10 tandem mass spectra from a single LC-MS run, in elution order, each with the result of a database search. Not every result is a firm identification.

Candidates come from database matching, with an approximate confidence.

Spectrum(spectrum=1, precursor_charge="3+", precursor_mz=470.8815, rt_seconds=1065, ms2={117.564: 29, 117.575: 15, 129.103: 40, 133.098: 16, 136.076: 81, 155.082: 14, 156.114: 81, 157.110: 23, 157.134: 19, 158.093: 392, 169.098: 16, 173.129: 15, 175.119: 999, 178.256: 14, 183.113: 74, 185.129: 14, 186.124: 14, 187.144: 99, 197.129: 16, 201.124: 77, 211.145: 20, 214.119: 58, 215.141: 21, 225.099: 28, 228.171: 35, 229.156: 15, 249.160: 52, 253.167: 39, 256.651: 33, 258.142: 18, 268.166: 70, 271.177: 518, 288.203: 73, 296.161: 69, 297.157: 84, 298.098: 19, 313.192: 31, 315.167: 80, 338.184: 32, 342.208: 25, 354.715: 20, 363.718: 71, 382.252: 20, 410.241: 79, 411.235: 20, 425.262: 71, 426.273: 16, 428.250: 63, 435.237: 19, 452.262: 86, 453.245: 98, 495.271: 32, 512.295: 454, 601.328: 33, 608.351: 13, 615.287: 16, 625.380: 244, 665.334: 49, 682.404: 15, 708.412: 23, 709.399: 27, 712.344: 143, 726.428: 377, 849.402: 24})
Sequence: EVATC(cam)HPNYYR picked at isotope +1
Reliability: 95%
Other possibilities: none
Theoretical neutral mass: 1408.6194 Da
Share of listed intensity explained: 33%
Precursor neutral mass: 1409.623 Da (M+1 peak)
Marked peaks: 136.076 imm(Y) | 157.110 y1-H2O+ | 158.093 y1-NH3+ | 175.119 y1+ | 201.124 a2+ | 338.184 y2+ | 615.287 y4+ | 712.344 y5+ | 849.402 y6+

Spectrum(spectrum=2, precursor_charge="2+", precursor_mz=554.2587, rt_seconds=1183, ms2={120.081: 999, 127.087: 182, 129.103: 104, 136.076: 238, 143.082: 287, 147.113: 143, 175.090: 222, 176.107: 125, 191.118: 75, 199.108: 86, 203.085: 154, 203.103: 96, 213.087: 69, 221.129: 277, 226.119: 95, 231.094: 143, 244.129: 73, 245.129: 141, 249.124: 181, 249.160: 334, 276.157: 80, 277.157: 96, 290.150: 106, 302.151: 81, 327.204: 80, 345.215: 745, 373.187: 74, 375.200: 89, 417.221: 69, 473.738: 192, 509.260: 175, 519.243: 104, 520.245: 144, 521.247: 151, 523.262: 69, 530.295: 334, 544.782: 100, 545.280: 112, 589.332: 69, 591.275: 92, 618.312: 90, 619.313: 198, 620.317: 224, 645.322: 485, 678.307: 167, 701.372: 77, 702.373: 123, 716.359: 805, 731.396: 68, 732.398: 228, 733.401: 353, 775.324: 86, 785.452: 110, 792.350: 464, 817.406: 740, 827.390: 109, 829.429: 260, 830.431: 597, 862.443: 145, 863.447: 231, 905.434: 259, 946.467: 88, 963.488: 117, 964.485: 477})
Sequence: AMINSTN(deam)AER
Reliability: 85%
Other possibilities: something else (prob. 15%)
Theoretical neutral mass: 1106.5026 Da
Share of listed intensity explained: 11%
Precursor neutral mass: 1106.503 Da
Marked peaks: 175.090 a2+ | 203.085 b2+ | 375.200 y3+ | 591.275 y5+ | 678.307 y6+ | 775.324 y7-NH3+ | 792.350 y7+ | 905.434 y8+

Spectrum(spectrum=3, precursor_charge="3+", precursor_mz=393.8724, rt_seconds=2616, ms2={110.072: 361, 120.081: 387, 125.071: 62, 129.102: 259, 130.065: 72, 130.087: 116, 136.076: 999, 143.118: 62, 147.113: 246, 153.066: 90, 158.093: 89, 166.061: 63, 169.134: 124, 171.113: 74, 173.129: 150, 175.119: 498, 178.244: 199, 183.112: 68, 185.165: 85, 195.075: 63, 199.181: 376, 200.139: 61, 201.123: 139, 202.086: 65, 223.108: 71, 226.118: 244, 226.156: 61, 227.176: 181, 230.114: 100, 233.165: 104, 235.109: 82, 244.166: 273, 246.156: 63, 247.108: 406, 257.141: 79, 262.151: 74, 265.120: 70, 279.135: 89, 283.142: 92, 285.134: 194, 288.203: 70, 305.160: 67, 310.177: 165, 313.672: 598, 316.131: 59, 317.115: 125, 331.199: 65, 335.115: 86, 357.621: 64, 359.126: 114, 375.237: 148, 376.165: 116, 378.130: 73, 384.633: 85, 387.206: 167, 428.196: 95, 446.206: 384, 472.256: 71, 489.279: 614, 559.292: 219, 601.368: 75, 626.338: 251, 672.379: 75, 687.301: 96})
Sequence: EYLFHNLSR picked at isotope +1
Reliability: 99%
Other possibilities: none
Theoretical neutral mass: 1177.5880 Da
Share of listed intensity explained: 47%
Precursor neutral mass: 1178.595 Da (M+1 peak)
Marked peaks: 110.072 imm(H) | 120.081 imm(F) | 136.076 imm(Y) | 158.093 y1-NH3+ | 173.129 LS-CO internal | 175.119 y1+ | 183.112 LS-H2O internal | 201.123 LS internal | 257.141 FH-CO internal | 262.151 y2+ | 265.120 a2+ | 285.134 FH internal | 305.160 y5-NH3++ | 313.672 y5++ | 375.237 y3+ | 387.206 y6++ | 472.256 y4-NH3+ | 489.279 y4+ | 626.338 y5+

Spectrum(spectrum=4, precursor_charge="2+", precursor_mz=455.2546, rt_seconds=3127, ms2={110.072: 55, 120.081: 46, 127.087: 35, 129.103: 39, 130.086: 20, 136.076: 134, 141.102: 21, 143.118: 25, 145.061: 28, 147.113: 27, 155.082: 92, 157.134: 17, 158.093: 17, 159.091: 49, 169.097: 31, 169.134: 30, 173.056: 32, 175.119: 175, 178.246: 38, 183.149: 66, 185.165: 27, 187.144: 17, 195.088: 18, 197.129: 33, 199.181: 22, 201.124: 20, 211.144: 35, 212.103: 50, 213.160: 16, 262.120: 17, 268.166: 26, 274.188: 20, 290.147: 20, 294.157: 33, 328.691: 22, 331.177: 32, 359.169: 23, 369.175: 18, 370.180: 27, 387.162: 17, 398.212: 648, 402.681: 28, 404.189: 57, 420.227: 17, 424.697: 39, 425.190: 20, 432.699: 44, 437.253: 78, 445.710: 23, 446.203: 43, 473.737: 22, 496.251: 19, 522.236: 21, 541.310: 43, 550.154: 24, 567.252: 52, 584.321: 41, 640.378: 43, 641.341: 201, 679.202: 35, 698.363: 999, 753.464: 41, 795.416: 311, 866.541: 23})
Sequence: LPGGFYVR picked at isotope +1
Reliability: 99%
Other possibilities: none
Theoretical neutral mass: 907.4916 Da
Share of listed intensity explained: 70%
Precursor neutral mass: 908.495 Da (M+1 peak)
Marked peaks: 120.081 imm(F) | 127.087 PG-CO internal | 136.076 imm(Y) | 155.082 PG internal | 158.093 y1-NH3+ | 175.119 y1+ | 183.149 a2+ | 211.144 b2+ | 212.103 PGG internal | 262.120 GGF internal | 268.166 b3+ | 274.188 y2+ | 398.212 y7++ | 420.227 y3-NH3+ | 437.253 y3+ | 522.236 PGGFY internal | 584.321 y4+ | 641.341 y5+ | 698.363 y6+ | 795.416 y7+

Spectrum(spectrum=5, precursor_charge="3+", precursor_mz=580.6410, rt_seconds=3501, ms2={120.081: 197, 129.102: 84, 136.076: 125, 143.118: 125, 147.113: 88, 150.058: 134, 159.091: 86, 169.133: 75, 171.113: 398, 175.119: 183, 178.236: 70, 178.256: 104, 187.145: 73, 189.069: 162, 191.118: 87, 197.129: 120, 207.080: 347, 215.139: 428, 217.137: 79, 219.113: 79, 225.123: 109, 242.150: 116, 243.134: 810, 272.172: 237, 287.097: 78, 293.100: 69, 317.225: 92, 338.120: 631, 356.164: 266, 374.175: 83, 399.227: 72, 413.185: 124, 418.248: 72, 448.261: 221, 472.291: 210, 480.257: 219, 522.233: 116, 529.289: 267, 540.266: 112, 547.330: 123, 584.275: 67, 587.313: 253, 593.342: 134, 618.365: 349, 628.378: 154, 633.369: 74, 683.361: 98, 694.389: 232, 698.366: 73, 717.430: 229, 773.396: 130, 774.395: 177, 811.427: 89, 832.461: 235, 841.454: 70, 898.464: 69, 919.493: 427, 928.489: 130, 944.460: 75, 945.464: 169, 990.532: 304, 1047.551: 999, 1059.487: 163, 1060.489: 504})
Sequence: RPFQPGQSFTIYAAR picked at isotope +1
Reliability: 50%
Other possibilities: RPFQPGQSFTLYAAR picked at isotope +1 (prob. 50%)
Mass alone cannot separate the I and L versions.
Precursor neutral mass: 1738.901 Da (M+1 peak)
Marked peaks for the first candidate: 120.081 imm(F) | 136.076 imm(Y) | 175.119 y1+ | 480.257 y4+ | 529.289 b4+ | 593.342 y5+ | 683.361 b6+ | 694.389 y6+ | 811.427 b7+ | 841.454 y7+ | 928.489 y8+

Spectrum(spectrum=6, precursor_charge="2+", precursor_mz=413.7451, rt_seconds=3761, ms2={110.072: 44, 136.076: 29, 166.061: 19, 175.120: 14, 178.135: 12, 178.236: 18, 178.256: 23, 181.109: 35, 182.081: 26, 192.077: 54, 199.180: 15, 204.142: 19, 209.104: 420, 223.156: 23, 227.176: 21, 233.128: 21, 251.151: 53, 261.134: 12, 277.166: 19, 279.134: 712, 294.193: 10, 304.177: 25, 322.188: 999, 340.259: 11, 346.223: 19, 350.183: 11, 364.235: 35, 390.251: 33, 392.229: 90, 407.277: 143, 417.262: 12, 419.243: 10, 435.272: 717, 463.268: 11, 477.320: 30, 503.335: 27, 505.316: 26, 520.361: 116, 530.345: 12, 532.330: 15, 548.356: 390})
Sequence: AHLILPY
Reliability: 98%
Other possibilities: none
Theoretical neutral mass: 825.4749 Da
Share of listed intensity explained: 90%
Precursor neutral mass: 825.476 Da
Cleavage: one end was not made by the enzyme
Marked peaks: 110.072 imm(H) | 136.076 imm(Y) | 181.109 a2+ | 182.081 y1+ | 199.180 LI-CO internal | 209.104 b2+ | 223.156 HL-CO internal | 227.176 LI internal | 251.151 HL internal | 279.134 y2+ | 294.193 a3+ | 304.177 b3-H2O+ | 322.188 b3+ | 340.259 LIL internal | 364.235 HLI internal | 407.277 a4+ | 417.262 b4-H2O+ | 435.272 b4+ | 477.320 HLIL internal | 520.361 a5+ | 530.345 b5-H2O+ | 548.356 b5+

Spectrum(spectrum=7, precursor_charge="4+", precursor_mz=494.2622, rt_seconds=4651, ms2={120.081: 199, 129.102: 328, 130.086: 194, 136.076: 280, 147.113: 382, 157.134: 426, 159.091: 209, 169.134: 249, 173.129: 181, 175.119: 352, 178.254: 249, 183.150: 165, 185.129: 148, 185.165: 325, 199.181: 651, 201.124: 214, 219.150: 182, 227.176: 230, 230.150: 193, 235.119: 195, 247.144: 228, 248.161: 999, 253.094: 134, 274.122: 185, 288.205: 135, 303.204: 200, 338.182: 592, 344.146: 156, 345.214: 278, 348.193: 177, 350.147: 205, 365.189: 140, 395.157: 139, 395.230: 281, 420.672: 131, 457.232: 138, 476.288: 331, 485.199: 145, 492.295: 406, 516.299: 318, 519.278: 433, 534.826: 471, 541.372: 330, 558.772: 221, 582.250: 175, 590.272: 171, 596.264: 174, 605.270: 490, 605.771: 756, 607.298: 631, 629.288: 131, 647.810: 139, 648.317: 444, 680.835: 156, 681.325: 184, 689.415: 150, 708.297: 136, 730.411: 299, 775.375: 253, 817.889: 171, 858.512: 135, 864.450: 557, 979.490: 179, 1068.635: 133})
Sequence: ILISWFPHDPNHPIMR picked at isotope +1
Reliability: 99%
Other possibilities: none
Theoretical neutral mass: 1972.0142 Da
Share of listed intensity explained: 21%
Precursor neutral mass: 1973.020 Da (M+1 peak)
Marked peaks: 120.081 imm(F) | 159.091 imm(W) | 175.119 y1+ | 199.181 a2+ | 227.176 b2+ | 350.147 PHD internal | 516.299 y4+ | 558.772 y9++ | 607.298 y10++ | 680.835 y11++ | 864.450 y7+

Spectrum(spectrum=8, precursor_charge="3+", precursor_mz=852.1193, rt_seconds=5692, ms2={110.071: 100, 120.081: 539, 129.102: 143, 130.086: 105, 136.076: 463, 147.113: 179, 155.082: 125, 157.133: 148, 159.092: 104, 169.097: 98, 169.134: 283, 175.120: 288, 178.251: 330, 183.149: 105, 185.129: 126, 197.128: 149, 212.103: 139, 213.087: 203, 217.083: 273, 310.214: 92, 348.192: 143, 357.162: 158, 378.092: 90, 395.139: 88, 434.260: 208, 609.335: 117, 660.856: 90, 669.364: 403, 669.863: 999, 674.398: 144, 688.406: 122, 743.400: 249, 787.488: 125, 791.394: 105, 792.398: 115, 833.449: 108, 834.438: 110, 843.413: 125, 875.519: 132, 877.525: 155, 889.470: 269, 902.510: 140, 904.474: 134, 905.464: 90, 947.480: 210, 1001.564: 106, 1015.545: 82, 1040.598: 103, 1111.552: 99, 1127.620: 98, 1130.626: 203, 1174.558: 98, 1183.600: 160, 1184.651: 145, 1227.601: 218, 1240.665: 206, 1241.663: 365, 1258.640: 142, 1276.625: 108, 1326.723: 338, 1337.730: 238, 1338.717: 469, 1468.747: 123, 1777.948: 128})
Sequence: AIYAC(cam)PVPVIAAVGHETDLTLADR picked at isotope +2
Reliability: 85%
Other possibilities: something else (prob. 15%)
Theoretical neutral mass: 2551.3105 Da
Share of listed intensity explained: 19%
Precursor neutral mass: 2553.336 Da (M+2 peak)
Marked peaks: 110.071 imm(H) | 136.076 imm(Y) | 157.133 a2+ | 175.120 y1+ | 185.129 b2+ | 348.192 b3+ | 688.406 y6+ | 889.470 y17++ | 904.474 y8+ | 1227.601 y11+ | 1468.747 y14+ | 1777.948 y17+

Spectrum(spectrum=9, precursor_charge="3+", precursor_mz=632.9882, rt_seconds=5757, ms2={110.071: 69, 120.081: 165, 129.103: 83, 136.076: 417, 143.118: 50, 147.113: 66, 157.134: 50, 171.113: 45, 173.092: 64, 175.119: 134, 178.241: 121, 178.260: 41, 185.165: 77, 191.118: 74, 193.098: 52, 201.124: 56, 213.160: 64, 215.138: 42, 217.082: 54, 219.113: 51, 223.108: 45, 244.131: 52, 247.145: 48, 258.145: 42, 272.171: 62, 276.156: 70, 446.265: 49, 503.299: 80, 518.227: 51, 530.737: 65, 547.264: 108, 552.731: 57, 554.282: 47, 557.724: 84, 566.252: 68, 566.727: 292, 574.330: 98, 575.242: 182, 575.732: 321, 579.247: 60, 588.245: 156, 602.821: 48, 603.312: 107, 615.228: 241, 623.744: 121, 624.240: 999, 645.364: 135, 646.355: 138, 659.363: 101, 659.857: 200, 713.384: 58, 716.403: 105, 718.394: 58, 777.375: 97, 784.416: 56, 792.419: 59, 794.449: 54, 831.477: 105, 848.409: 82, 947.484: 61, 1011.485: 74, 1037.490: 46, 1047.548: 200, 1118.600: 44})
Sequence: TAALGGVDSLYAMVQM(ox)PR picked at isotope +1
Reliability: 80%
Other possibilities: TAALGGVDSLYAM(ox)VQMPR picked at isotope +1 (prob. 5%); something else (prob. 15%)
The site of the modification is ambiguous.
Precursor neutral mass: 1895.943 Da (M+1 peak)
Marked peaks for the first candidate: 136.076 imm(Y) | 173.092 b2+ | 175.119 y1+ | 244.131 b3+ | 272.171 y2+ | 547.264 y4+ | 777.375 y6+ | 784.416 y7-CH4SO+ | 848.409 y7+ | 947.484 y8-CH4SO+ | 1011.485 y8+

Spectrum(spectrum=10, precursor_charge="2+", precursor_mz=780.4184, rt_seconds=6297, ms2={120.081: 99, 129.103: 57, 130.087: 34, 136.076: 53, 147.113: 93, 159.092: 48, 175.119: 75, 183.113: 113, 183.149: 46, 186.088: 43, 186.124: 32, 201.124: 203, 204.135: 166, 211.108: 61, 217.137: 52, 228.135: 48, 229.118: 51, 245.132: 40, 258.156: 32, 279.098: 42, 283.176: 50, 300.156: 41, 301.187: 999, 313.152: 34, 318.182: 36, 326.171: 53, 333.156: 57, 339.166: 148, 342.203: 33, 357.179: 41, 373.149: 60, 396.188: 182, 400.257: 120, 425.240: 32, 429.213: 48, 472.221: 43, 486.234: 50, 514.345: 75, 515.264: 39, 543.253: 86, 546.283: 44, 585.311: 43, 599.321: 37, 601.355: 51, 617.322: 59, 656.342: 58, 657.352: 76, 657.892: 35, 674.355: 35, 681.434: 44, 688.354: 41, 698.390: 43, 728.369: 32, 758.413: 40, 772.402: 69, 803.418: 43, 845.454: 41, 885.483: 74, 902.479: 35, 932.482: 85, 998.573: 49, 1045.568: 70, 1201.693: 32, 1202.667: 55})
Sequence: EVQGFLLDAWVPGK picked at isotope +1
Reliability: 99%
Other possibilities: none
Theoretical neutral mass: 1557.8191 Da
Share of listed intensity explained: 69%
Precursor neutral mass: 1558.822 Da (M+1 peak)
Marked peaks: 120.081 imm(F) | 129.103 y1-H2O+ | 130.087 y1-NH3+ | 147.113 y1+ | 159.092 imm(W) | 186.088 QG internal | 186.124 y2-H2O+ | 201.124 a2+ | 204.135 y2+ | 211.108 b2-H2O+ | 228.135 VQ internal | 229.118 b2+ | 283.176 y3-H2O+ | 300.156 LDA internal | 301.187 y3+ | 318.182 GFL internal | 333.156 QGF internal | 339.166 b3-H2O+ | 342.203 LLD internal | 357.179 b3+ | 373.149 DAW internal | 396.188 b4-H2O+ | 400.257 y4+ | 472.221 DAWV internal | 486.234 LDAW internal | 543.253 b5-H2O+ | 656.342 b6-H2O+ | 657.352 y12-NH3++ | 674.355 b6+ | 772.402 y7+ | 885.483 y8+ | 902.479 b8+ | 998.573 y9+ | 1202.667 y11+

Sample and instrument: Sample species: Moorella thermoacetica ATCC 39073. Sample conditions: strain: ATCC 39073. Peptides were generated by digestion with trypsin. Instrument: Orbitrap Fusion Lumos; fragmentation: HCD.